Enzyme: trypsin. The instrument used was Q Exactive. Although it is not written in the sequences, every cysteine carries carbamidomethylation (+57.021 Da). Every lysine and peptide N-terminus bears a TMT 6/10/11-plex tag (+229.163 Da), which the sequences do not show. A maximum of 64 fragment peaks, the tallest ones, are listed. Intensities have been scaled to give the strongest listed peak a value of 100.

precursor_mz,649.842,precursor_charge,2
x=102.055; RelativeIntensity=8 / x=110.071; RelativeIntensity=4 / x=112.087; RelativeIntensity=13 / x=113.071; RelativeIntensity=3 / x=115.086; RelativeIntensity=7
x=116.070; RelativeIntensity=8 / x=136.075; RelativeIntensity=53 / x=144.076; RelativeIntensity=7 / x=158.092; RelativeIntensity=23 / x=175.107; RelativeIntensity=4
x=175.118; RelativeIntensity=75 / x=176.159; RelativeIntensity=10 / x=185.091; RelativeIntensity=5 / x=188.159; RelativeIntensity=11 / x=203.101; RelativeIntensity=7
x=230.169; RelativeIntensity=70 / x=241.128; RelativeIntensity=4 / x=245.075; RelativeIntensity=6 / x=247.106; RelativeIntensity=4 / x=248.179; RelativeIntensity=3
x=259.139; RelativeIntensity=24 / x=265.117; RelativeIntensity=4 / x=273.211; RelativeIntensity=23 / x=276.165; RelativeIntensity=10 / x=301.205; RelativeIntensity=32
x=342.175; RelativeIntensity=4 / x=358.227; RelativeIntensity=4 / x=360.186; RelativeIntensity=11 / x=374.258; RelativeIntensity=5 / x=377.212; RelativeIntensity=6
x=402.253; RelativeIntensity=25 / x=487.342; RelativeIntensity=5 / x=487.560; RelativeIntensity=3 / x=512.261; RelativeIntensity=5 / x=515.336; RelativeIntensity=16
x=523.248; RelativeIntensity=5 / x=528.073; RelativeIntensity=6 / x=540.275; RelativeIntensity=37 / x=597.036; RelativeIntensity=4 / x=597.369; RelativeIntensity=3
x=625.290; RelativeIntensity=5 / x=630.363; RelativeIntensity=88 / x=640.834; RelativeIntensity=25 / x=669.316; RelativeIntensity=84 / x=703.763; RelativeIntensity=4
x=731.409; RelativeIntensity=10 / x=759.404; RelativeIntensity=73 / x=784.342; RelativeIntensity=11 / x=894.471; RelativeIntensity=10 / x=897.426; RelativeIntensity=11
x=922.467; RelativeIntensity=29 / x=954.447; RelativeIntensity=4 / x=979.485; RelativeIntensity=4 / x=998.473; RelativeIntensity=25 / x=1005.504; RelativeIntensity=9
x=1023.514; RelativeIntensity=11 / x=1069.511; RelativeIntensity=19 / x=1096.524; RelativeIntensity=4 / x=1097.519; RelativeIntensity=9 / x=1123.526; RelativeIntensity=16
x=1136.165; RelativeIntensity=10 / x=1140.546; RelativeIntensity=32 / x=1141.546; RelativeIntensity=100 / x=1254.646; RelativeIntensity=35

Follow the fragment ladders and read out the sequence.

A precursor at m/z 649.842 with charge 2+ means a neutral mass of 1297.669 Da.

y series, C-terminal residue first, counted from water plus a proton (19.018):
y1 175.118: +156.100 = R
y2 276.165: +101.047 = T
y3 377.212: +101.047 = T
y4 540.275: +163.063 = Y
y5 669.316: +129.041 = E
y6 784.342: +115.026 = D
y7 897.426: +113.084 = L/I
y8 998.473: +101.047 = T
From: last y ion; to: whole peptide (MH+); difference: 300.20 = A with the terminal +229.16

Starting from a proton (1.007), the b series reads from the N-terminus:
b1 301.205: +300.198 = A with the terminal +229.16
b2 402.253: +101.048 = T
b3 515.336: +113.083 = L/I
b4 630.363: +115.027 = D
b5 759.404: +129.041 = E
b6 922.467: +163.063 = Y
b7 1023.514: +101.047 = T
Last b ion to whole peptide (MH+, less water): 257.15 = a mass that would fit R + T

The matching peptide is ATIDEYTTR; 1297.672 Da is its calculated mass. Caveat: nothing in these steps tells L from I.

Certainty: 0.99
Peak annotations:
175.118,y1
276.165,y2
377.212,y3
540.275,y4
669.316,y5
784.342,y6
897.426,y7
998.473,y8
301.205,b1
402.253,b2
515.336,b3
630.363,b4
759.404,b5
922.467,b6
1023.514,b7
158.092,y1-NH3
259.139,y2-NH3
360.186,y3-NH3
523.248,y4-NH3
1005.504,b7-H2O
273.211,a1
374.258,a2
487.342,a3
731.409,a5
894.471,a6
640.834,prec-H2O^2+
175.107,TT-CO internal
185.091,TT-H2O internal
203.101,TT internal
245.075,DE internal
247.106,YT-H2O internal
265.117,YT internal
102.055,imm(E)
112.087,imm(R-NH3)
136.075,imm(Y)
230.169,tag ion